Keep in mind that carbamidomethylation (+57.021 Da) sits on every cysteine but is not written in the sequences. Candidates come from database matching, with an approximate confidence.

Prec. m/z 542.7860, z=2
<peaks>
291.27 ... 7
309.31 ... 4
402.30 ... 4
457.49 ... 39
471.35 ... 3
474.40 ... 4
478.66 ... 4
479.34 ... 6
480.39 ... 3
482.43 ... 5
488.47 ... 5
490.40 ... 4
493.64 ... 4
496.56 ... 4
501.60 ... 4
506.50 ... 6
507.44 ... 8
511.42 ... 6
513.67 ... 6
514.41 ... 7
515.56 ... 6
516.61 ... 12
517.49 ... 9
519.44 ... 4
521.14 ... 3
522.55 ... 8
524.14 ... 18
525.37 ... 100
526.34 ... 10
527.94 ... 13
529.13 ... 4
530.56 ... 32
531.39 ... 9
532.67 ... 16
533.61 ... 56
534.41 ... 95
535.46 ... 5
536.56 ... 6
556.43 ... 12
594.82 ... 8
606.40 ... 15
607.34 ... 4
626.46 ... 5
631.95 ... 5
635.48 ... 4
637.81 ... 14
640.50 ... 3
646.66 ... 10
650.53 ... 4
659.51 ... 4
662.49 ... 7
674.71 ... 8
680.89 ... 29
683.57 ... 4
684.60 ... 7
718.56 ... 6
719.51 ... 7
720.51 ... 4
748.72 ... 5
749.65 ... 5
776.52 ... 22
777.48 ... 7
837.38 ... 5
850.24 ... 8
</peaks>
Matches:
* GNHGLGFNIR 0.99
Modifications: none | Chemical formula: C47H73N17O13 | Monoisotopic mass: 1083.5574 Da | Mass error: +0.1 ppm | Intensity explained: 21% | Bond coverage: 5 of 9 | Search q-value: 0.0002 | Observed mass: 1083.557 Da | Stretches of unproven order: G1-N2, G6-F7, N8-R10
Peak labels: 402.30 -> y3, 457.49 -> y8²⁺, 479.34 -> b5, 533.61 -> parent-H2O²⁺, 606.40 -> y5, 607.34 -> y5 13C, 719.51 -> y6, 776.52 -> y7, 777.48 -> y7 13C

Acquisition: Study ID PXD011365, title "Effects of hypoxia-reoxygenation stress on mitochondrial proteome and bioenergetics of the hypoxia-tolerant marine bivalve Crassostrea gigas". The material is from Magallana gigas. Sample details: material: gill mitochondria; extract: phosphoprotein-enriched mitochondrial proteins. The peptides result from digestion with trypsin. Fragment masses are of low resolution, good to about 0.5 m/z.